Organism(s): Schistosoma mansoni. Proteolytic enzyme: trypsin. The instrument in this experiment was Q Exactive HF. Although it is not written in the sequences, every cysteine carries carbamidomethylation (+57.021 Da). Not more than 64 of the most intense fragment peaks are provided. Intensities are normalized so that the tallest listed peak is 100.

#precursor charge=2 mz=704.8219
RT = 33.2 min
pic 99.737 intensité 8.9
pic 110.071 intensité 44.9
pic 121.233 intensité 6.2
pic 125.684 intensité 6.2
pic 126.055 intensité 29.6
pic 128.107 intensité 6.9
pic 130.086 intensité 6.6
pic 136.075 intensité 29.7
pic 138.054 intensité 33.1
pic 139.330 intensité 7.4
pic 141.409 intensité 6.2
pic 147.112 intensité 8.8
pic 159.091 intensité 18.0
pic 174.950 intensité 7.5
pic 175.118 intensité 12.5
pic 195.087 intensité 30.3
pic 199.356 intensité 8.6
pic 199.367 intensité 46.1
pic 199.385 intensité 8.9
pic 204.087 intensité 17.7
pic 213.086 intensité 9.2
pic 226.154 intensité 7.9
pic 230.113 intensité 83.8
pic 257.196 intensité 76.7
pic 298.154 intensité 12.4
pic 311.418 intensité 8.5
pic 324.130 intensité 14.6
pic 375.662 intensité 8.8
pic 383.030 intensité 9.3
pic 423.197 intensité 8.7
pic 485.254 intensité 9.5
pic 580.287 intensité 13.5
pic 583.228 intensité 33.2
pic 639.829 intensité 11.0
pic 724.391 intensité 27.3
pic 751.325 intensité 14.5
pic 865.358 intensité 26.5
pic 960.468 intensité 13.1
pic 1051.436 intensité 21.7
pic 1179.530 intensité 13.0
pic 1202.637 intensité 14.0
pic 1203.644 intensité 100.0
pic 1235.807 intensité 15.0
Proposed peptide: HGEVCPANWKPN
Confidence: 0.99
PTMs: only the fixed ones | Calculated mass: 1407.6354 Da | Precursor mass error: -4.3 ppm | Bonds covered: 7 of 11 | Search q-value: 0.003 | Species: Schistosoma mansoni | Observed mass: 1407.629 Da
Identified fragments: 110.071 is imm H, 159.091 is imm W, 195.087 is b(2), 213.086 is y(2)-NH3, 230.113 is y(2), 324.130 is b(3), 423.197 is b(4), 583.228 is b(5), 865.358 is b(8), 1051.436 is b(9), 1179.530 is b(10)